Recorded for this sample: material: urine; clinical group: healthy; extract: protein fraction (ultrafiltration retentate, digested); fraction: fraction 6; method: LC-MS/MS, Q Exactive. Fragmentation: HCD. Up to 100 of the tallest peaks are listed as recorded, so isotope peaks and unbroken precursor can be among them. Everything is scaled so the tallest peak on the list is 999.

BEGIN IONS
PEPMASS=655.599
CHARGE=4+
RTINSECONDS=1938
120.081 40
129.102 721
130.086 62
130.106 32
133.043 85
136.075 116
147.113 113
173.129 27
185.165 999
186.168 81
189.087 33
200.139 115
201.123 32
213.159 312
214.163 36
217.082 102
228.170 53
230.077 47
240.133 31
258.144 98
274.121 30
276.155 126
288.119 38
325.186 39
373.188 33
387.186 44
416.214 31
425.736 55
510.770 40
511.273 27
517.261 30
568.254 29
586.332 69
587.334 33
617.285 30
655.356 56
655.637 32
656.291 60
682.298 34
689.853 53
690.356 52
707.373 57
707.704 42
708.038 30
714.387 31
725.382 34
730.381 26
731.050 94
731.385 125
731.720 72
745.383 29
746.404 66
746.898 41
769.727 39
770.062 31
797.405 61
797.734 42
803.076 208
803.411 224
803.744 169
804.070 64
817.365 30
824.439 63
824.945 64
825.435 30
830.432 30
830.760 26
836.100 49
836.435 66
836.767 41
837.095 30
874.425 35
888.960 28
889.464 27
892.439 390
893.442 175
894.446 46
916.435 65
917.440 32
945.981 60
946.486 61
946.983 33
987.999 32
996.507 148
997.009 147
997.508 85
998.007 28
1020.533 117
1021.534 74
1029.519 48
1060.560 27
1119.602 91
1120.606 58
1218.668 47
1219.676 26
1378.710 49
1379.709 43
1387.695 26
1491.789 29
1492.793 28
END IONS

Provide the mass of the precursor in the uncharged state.
It is 2618.367 Da, since (m/z − 1.00728) × 4 gives that value.

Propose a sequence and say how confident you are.
IVTDAKTNEGVLC[Carbamidomethyl]VVKPLNYEEK (confidence 99%)

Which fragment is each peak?
y1-H2O 129.102 | y1-NH3 130.086 | y1-H2O iso1 130.106 | Imm-C(cam) 133.043 | Imm-Y 136.075 | y1 147.113 | int VT-CO 173.129 | a2 185.165 | a2 iso1 186.168 | int TD-CO 189.087 | int AK 200.139 | int VT 201.123 | b2 213.159 | b2 iso1 214.163 | int TD 217.082 | int VK 228.170 | y2-H2O 258.144 | int LC[Carbamidomethyl] 274.121 | y2 276.155 | int TDA 288.119 | int PLN 325.186 | int VLC[Carbamidomethyl] 373.188 | y3-H2O 387.186 | int TDAK 416.214 | y8 2+ 510.770 | y8 2+ iso1 511.273 | y4 568.254 | y5 682.298 | y11 2+ 689.853 | y11 2+ iso1 690.356 | y18 3+ 707.373 | y18 3+ iso1 707.704 | y18 3+ iso2 708.038 | y19 3+ 731.050 | y19 3+ iso1 731.385 | y19 3+ iso2 731.720 | y12 2+ 746.404 | y21 3+ 803.076 | y21 3+ iso1 803.411 | y21 3+ iso2 803.744 | y14 2+ 824.439 | y14 2+ iso1 824.945 | y22 3+ 836.100 | y22 3+ iso1 836.435 | y22 3+ iso2 836.767 | y22 3+ iso3 837.095 | y7-H2O 874.425 | y15 2+ 888.960 | y15 2+ iso1 889.464 | y7 892.439 | y7 iso1 893.442 | y7 iso2 894.446 | y16 2+ 945.981 | y16 2+ iso1 946.486 | y16 2+ iso2 946.983 | y17-NH3 2+ 987.999 | y17 2+ 996.507 | y17 2+ iso1 997.009 | y17 2+ iso2 997.508 | y17 2+ iso3 998.007 | y8 1020.533 | y8 iso1 1021.534 | b10 1029.519 | y18 2+ 1060.560 | y9 1119.602 | y9 iso1 1120.606 | y10 1218.668 | y10 iso1 1219.676 | y11 1378.710 | y11 iso1 1379.709 | y12 1491.789 | y12 iso1 1492.793

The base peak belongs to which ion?
m/z: 185.165 | Ion: a2 | Description: the first 2 residues (IV), charge 1+, minus CO